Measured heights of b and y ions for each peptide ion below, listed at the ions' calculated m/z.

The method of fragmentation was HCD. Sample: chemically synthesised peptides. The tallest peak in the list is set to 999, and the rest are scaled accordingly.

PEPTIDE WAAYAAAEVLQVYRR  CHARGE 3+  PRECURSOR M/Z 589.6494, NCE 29
175.119 31 "y1"
258.124 170 "b2"
329.161 71 "b3"
467.285 15 "y7++"
531.806 11 "y8++"
567.325 48 "y9++"
602.844 113 "y10++"
638.362 268 "y11++"
719.894 443 "y12++"
721.410 17 "y5"
755.412 999 "y13++"
790.931 565 "y14++"
796.915 12 "b14++"

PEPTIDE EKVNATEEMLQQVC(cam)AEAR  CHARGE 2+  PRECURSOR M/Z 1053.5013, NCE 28
175.119 150 "y1"
246.156 487 "y2"
357.213 401 "b3"
446.236 157 "y4"
606.266 907 "y5"
705.335 548 "y6"
772.384 160 "b7"
833.393 526 "y7"
901.426 186 "b8"
961.452 999 "y8"
988.980 177 "y17++"
1074.536 755 "y9"
1145.551 411 "b10"
1205.577 398 "y10"
1334.619 621 "y11"
1463.662 146 "y12"
1564.709 163 "y13"
1749.789 128 "y15"

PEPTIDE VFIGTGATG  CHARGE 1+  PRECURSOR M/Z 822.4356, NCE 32
177.087 209 "y2"
247.144 999 "b2"
248.124 50 "y3"
305.146 27 "y4"
360.228 83 "b3"
406.193 121 "y5"
417.250 118 "b4"
463.215 169 "y6"
518.297 45 "b5"
575.319 67 "b6"
576.299 234 "y7"
646.356 84 "b7"
723.367 24 "y8"
747.404 26 "b8"

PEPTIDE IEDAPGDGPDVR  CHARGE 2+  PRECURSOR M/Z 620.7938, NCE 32
175.119 64 "y1"
243.134 394 "b2"
274.187 664 "y2"
358.161 741 "b3"
389.214 6 "y3"
406.698 377 "y8++"
429.198 81 "b4"
442.217 40 "y9++"
486.267 27 "y4"
526.251 17 "b5"
543.289 549 "y5"
564.252 1 "y11++"
583.272 1 "b6"
658.315 47 "y6"
698.299 5 "b7"
715.337 135 "y7"
755.321 1 "b8"
812.390 999 "y8"
883.427 145 "y9"
967.400 1 "b10"
998.454 290 "y10"
1127.496 64 "y11"

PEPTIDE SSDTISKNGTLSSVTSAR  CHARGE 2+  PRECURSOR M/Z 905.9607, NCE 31
175.119 160 "y1"
290.098 111 "b3"
333.188 119 "y3"
391.146 738 "b4"
434.236 203 "y4"
504.230 174 "b5"
533.304 96 "y5"
591.262 66 "b6"
610.833 180 "y12++"
620.336 157 "y6"
654.349 346 "y13++"
707.368 347 "y7"
710.891 108 "y14++"
761.415 211 "y15++"
818.929 42 "y16++"
820.452 214 "y8"
833.400 158 "b8"
862.445 54 "y17++"
890.421 41 "b9"
921.500 147 "y9"
978.521 611 "y10"
1092.564 999 "y11"
1220.659 247 "y12"
1307.691 693 "y13"

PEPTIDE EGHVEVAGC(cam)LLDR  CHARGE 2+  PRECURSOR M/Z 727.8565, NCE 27
175.119 248 "y1"
324.130 716 "b3"
423.199 540 "b4"
516.314 44 "y4"
552.241 324 "b5"
634.824 726 "y11++"
651.310 288 "b6"
663.335 137 "y12++"
676.345 54 "y5"
722.347 188 "b7"
733.366 423 "y6"
804.403 697 "y7"
903.472 516 "y8"
1032.514 999 "y9"
1052.483 41 "b10"
1131.583 522 "y10"

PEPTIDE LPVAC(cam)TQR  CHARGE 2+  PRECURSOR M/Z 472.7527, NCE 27
175.119 14 "y1"
211.144 116 "b2"
282.632 4 "y4++"
303.178 6 "y2"
310.213 32 "b3"
318.150 3 "y5++"
367.684 15 "y6++"
381.250 17 "b4"
404.225 24 "y3"
416.211 999 "y7++"
541.280 2 "b5"
564.256 88 "y4"
635.293 330 "y5"
642.328 1 "b6"
734.361 232 "y6"
770.387 1 "b7"
831.414 103 "y7"

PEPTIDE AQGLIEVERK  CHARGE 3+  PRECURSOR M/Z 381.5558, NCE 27
147.113 36 "y1"
152.111 32 "y2++"
200.103 282 "b2"
216.632 8 "y3++"
257.124 71 "b3"
266.166 106 "y4++"
303.214 167 "y2"
330.687 103 "y5++"
370.208 185 "b4"
387.229 536 "y6++"
432.257 305 "y3"
443.771 81 "y7++"
472.282 633 "y8++"
483.293 11 "b5"
531.325 635 "y4"
536.311 54 "y9++"
612.335 8 "b6"
660.367 999 "y5"
773.452 365 "y6"
886.536 17 "y7"
943.557 11 "y8"